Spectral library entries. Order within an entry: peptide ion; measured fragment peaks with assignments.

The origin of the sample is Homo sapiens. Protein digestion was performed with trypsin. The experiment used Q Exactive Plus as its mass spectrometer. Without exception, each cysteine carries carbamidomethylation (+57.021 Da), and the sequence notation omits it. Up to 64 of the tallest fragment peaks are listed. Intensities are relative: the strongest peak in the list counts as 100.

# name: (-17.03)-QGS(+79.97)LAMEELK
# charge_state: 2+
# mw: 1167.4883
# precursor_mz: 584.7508
peak 130.086 / 7 <y1-NH3>,
peak 136.061 / 3,
peak 140.010 / 3,
peak 147.113 / 12 <y1>,
peak 152.056 / 3,
peak 155.118 / 10,
peak 169.060 / 5 <b2>,
peak 175.089 / 1 <int. AM-CO>,
peak 203.085 / 3 <int. AM>,
peak 212.138 / 3,
peak 233.094 / 2 <int. ME-CO>,
peak 238.081 / 6 <b3-H3PO4>,
peak 242.186 / 1 <y2-H2O>,
peak 259.092 / 6 <int. EE>,
peak 260.197 / 20 <y2>,
peak 261.090 / 8 <int. ME>,
peak 293.163 / 2,
peak 305.159 / 3,
peak 323.171 / 100,
peak 332.126 / 3 <int. AME>,
peak 336.058 / 9 <b3>,
peak 351.165 / 47 <b4-H3PO4>,
peak 371.228 / 14 <y3-H2O>,
peak 389.239 / 10 <y3>,
peak 390.132 / 19 <int. MEE>,
peak 422.204 / 13 <b5-H3PO4>,
peak 449.143 / 8 <b4>,
peak 461.169 / 8 <int. AMEE>,
peak 500.271 / 8 <y4-H2O>,
peak 518.280 / 21 <y4>,
peak 520.181 / 9 <b5>,
peak 649.321 / 50 <y5>,
peak 720.357 / 51 <y6>
Estimated confidence: almost certain, 99%

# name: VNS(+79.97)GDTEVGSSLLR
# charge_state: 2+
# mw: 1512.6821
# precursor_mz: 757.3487
peak 129.102 / 4,
peak 136.061 / 6,
peak 147.112 / 2,
peak 152.056 / 14,
peak 169.098 / 6,
peak 175.119 / 18 <y1>,
peak 181.070 / 2,
peak 184.071 / 2,
peak 197.091 / 6 <b2-NH3>,
peak 204.134 / 2,
peak 214.118 / 9 <b2>,
peak 224.102 / 2,
peak 226.118 / 2,
peak 231.097 / 3 <int. TE>,
peak 242.077 / 8,
peak 266.113 / 2,
peak 271.175 / 2 <y2-NH3>,
peak 283.139 / 5 <b3-H3PO4>,
peak 288.203 / 6 <y2>,
peak 323.134 / 2,
peak 343.124 / 3,
peak 356.118 / 12,
peak 439.156 / 5,
peak 455.193 / 7,
peak 488.319 / 9 <y4>,
peak 575.349 / 12 <y5>,
peak 632.371 / 100 <y6>,
peak 658.822 / 16 <y13-H3PO4 2+>,
peak 685.279 / 8 <b7-H3PO4>,
peak 708.360 / 4 <precursor-H3PO4 2+>,
peak 731.438 / 62 <y7>,
peak 860.481 / 30 <y8>,
peak 961.526 / 44 <y9>,
peak 1133.575 / 17 <y11>,
peak 1202.603 / 17 <y12-H3PO4>
Estimated confidence: almost certain, 99%